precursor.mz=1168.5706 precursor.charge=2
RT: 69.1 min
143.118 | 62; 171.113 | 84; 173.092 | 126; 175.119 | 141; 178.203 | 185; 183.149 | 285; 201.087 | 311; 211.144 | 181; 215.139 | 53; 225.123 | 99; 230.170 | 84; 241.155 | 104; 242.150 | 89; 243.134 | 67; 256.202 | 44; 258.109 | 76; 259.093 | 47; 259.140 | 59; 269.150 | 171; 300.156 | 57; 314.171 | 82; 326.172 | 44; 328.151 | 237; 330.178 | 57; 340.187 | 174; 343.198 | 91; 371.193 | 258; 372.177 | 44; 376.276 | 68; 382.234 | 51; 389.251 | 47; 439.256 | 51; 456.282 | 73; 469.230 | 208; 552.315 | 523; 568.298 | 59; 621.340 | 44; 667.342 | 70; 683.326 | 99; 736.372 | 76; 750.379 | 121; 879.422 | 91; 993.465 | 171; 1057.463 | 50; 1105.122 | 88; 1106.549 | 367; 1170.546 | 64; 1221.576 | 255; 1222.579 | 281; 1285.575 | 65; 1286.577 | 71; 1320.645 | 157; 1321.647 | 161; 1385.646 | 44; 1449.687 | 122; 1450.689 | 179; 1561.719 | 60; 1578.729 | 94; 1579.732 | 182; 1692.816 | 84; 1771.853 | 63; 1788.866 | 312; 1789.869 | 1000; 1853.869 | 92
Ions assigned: 175.119 y1 +R, 389.251 y3 +LT, 552.315 y4 +Y, 667.342 y5 +D, 1057.463 y8 +NEM[Oxidation], 1170.546 y9 +L, 1285.575 y10 +D, 201.087 b2 +AE, 314.171 b3 +L, 371.193 b4 +G, 259.140 y2-NH3, 750.379 y6-CH4SO, 879.422 y7-CH4SO, 993.465 y8-CH4SO, 1106.549 y9-CH4SO, 1221.576 y10-CH4SO, 1320.645 y11-CH4SO, 1449.687 y12-CH4SO, 1578.729 y13-CH4SO, 1788.866 y15-CH4SO, 173.092 a2, 343.198 a4, 300.156 internal ELG, 340.187 internal PLE, 372.177 internal LEE, 469.230 internal PLEE, 568.298 internal PLEEV, 683.326 internal PLEEVD, 1222.579 y10-CH4SO iso1, 1286.577 y10 iso1, 1321.647 y11-CH4SO iso1, 1450.689 y12-CH4SO iso1
Best candidate: AELGIPLEEVDLNEM[Oxidation]DYLTR - 99%
PTMs: oxidation on M15 | Calculated mass: 2335.1253 Da | Cleavages seen: 10 of 19 | Source protein: Isopentenyl-diphosphate Delta-isomerase 1 (Idi1, P58044) | Location: 114-133 | Neutral mass: 2335.127 Da | Order not fixed by the main ion series: A1-E2, I5-V10, N13-M15, L18-T19

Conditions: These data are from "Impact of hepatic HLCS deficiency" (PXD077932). The sample is from Mus musculus. Sample conditions: run type: fraction series; material: liver; genotype: Hlcs floxed; time: 24 h fasted; tmt mix: eGFP-injected control and iCre-injected Hlcs liver knockout; fraction: 8. The enzyme used for digestion was trypsin. Data were collected with HCD fragmentation on Orbitrap Fusion Lumos.